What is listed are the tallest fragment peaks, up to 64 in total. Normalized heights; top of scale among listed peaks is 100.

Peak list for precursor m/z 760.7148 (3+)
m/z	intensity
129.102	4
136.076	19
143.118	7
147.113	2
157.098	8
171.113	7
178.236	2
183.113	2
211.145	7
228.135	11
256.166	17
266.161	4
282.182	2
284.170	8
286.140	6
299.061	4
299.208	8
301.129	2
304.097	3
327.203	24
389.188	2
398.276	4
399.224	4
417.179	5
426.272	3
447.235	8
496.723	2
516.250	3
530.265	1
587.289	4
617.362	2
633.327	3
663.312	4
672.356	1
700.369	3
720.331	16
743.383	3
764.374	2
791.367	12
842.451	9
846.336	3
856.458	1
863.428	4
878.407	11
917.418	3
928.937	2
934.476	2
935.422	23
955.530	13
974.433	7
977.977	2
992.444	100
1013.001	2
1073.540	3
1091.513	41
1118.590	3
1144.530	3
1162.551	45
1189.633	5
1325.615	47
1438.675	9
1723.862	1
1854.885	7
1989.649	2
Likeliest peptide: VGVAVMDGLLYAVGGSAGSEYHK - 99%
Chemical formula: C101H158N26O32S; Monoisotopic mass: 2279.1256 Da; Source protein: Kelch-like protein diablo (LOC113495062, A0A7E5VMB9); Residues: 416-438; Precursor neutral mass: 2279.123 Da; Residues whose order the peaks leave open: V1-G2, M6-L9, S19-E20
Identified fragments: 147.11: y1 | 284.17: y2 | 447.24: y3 | 663.31: y5 | 720.33: y6 | 791.37: y7 | 878.41: y8 | 935.42: y9 | 992.44: y10 | 496.72: y10^2 | 1091.51: y11 | 1162.55: y12 | 1325.62: y13 | 1854.89: y18 | 1013.00: y20^2 | 157.10: b2 | 256.17: b3 | 327.20: b4 | 426.27: b5 | 842.45: b9 | 955.53: b10 | 1118.59: b11 | 1189.63: b12 | 266.16: y2-H2O | 917.42: y9-H2O | 974.43: y10-H2O | 1144.53: y12-H2O | 129.10: a2 | 299.21: a4 | 398.28: a5 | 143.12: internal VA-CO | 171.11: internal VA | 228.14: internal GVA | 286.14: internal DGL | 301.13: internal YH | 304.10: internal MDG | 399.22: internal DGLL | 417.18: internal AVMD | 136.08: immonium Y

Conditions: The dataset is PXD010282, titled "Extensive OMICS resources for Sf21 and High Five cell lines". The study covers Spodoptera frugiperda and Trichoplusia ni. Recorded for this sample: strain: High Five; material: cells; extract: tryptic peptides, high pH reversed-phase prefractionated; method: MaxQuant Andromeda peak list, HCD FTMS. Protease for the digest: trypsin. Peaks come from MaxQuant's processed lists, in which most multiply charged fragments are given as 1+.